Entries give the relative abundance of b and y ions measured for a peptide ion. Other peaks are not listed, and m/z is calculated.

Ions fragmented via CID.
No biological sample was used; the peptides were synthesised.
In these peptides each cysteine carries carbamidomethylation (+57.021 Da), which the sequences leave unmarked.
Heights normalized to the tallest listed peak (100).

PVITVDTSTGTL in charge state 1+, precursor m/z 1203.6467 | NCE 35
411.26	8	b4
510.33	10	b5
625.36	37	b6
694.33	10	y7
726.40	31	b7
793.39	8	y8
813.44	34	b8
894.44	11	y9
914.48	23	b9
971.50	39	b10
1007.53	12	y10
1072.55	100	b11
1106.59	1	y11

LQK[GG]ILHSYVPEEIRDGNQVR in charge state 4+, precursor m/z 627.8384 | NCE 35
242.15	4	b2
355.73	1	b5^2
424.26	2	b6^2
438.22	7	y11^3
479.26	12	y8^2
484.29	2	b3
543.79	5	y9^2
549.31	3	b8^2
573.31	2	y5
597.37	2	b4
598.84	16	b9^2
600.30	6	y15^3
608.31	2	y10^2
656.83	34	y11^2
675.69	7	y17^3
706.37	7	y12^2
710.46	1	b5
756.40	100	y18^3
776.41	2	b12^2
787.90	9	y13^2
799.09	12	y19^3
831.42	14	y14^2
899.95	3	y15^2
956.49	1	y16^2
957.52	1	y8
1196.68	2	b9

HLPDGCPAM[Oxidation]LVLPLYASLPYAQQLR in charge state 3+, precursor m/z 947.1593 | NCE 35
416.26	1	y3
438.24	1	y7^2
544.32	3	y4
554.75	2	b10^2
604.28	3	b11^2
615.36	2	y5
660.83	6	b12^2
709.35	2	b13^2
760.42	9	y13^2
765.89	5	b14^2
778.42	2	y6
816.96	1	y14^2
847.43	14	b15^2
848.37	5	b8
875.47	100	y7
882.94	21	b16^2
923.04	1	y16^2
926.46	8	b17^2
983.00	31	b18^2
988.56	8	y8
1075.59	10	y9
1108.49	1	b10
1113.06	2	b20^2
1146.63	5	y10
1148.58	4	b21^2
1207.56	5	b11
1212.61	2	b22^2
1276.64	2	b23^2
1309.69	1	y11
1320.64	12	b12
1519.83	3	y13

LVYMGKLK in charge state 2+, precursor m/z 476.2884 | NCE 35
213.16	17	b2
260.20	1	y2
370.21	20	y6^2
376.22	8	b3
419.75	8	y7^2
445.31	15	y4
507.26	1	b4
576.35	14	y5
739.42	100	y6
805.46	3	b7
838.49	3	y7

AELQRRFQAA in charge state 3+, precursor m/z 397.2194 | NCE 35
161.09	2	y2
201.09	12	b2
374.71	1	y6^2
438.74	7	y7^2
451.25	3	b7^2
495.29	100	y8^2
515.28	32	b8^2
550.80	88	b9^2
559.81	9	y9^2

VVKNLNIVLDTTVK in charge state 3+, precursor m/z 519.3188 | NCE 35
199.14	6	b2
327.24	3	b3
334.71	7	b6^2
338.70	5	y6^2
347.23	1	y3
388.23	15	y7^2
391.25	36	b7^2
440.78	33	b8^2
441.28	23	b4
444.77	7	y8^2
448.28	8	y4
497.33	12	b9^2
501.80	7	y9^2
554.37	6	b5
563.30	27	y5
605.36	2	b11^2
615.36	1	y11^2
655.89	3	b12^2
668.41	18	b6
676.39	100	y6
679.41	41	y12^2
705.42	1	b13^2
728.94	10	y13^2
775.46	41	y7
781.49	32	b7
880.56	6	b8
888.54	3	y8

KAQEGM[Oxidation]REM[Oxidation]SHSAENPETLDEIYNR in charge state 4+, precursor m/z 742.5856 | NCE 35
226.62	2	y3^2
289.16	6	y2
328.20	2	b3
405.19	1	y6^2
409.20	1	b7^2
452.23	41	y3
457.24	3	b4
461.74	3	y7^2
473.72	2	b8^2
492.55	2	b13^3
512.26	5	y8^2
514.26	3	b5
535.56	3	b14^3
547.24	2	b9^2
565.31	28	y4
573.58	37	b15^3
576.78	2	y9^2
596.61	2	y15^3
605.93	11	b16^3
625.31	18	y10^2
625.62	16	y16^3
648.94	100	b17^3
659.29	7	b11^2
661.30	4	b6
674.63	4	y17^3
682.63	66	b18^3
694.35	29	y5
702.80	4	b12^2
717.65	3	y18^3
720.32	12	b19^3
758.66	56	b20^3
801.68	98	b21^3
802.84	22	b14^2
809.38	57	y6
817.40	2	b7
818.69	2	y20^3
825.88	3	y14^2
837.70	3	y21^3
839.37	91	b22^3
859.86	71	b15^2
880.71	2	y22^3
893.73	24	b23^3
894.41	23	y15^2
908.39	2	b16^2
922.46	20	y7
923.40	7	y23^3
931.74	17	b24^3
937.93	2	y16^2
946.44	1	b8
947.08	5	y24^3
972.91	25	b17^2
1023.51	40	y8
1079.98	5	b19^2
1137.49	4	b20^2
1152.55	2	y9
1202.01	9	b21^2
1249.61	3	y10
1258.56	2	b22^2

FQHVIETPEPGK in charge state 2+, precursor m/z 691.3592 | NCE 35
276.13	5	b2
301.19	26	y3
413.19	21	b3
485.27	2	y9^2
512.26	25	b4
527.28	14	y5
541.27	1	b9^2
553.80	100	y10^2
589.80	1	b10^2
617.82	1	y11^2
618.31	3	b11^2
625.35	16	b5
628.33	20	y6
754.39	17	b6
757.37	21	y7
855.44	14	b7
870.46	69	y8
969.53	31	y9
1081.53	25	b9
1106.58	24	y10
1234.64	2	y11
1235.61	2	b11

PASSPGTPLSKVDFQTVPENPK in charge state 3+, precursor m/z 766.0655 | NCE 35
244.17	1	y2
256.13	2	b3
343.16	7	b4
358.21	2	y3
530.28	1	y9^2
561.81	7	b12^2
584.30	52	y5
598.28	6	b7
619.32	15	b13^2
683.37	12	y6
692.86	3	b14^2
695.34	2	b8
701.37	5	y12^2
744.89	4	y13^2
756.89	9	b15^2
784.42	16	y7
807.41	4	b16^2
808.42	3	b9
849.96	33	y15^2
856.95	9	b17^2
895.45	5	b10
900.48	4	y16^2
905.47	1	b18^2
912.48	8	y8
928.99	8	y17^2
969.99	7	b19^2
977.52	100	y18^2
1021.03	16	y19^2
1023.55	2	b11
1027.02	5	b20^2
1059.55	12	y9
1064.55	52	y20^2
1075.54	1	b21^2
1100.07	11	y21^2
1122.62	2	b12
1174.57	6	y10
1237.64	2	b13
1273.64	3	y11
1384.71	1	b14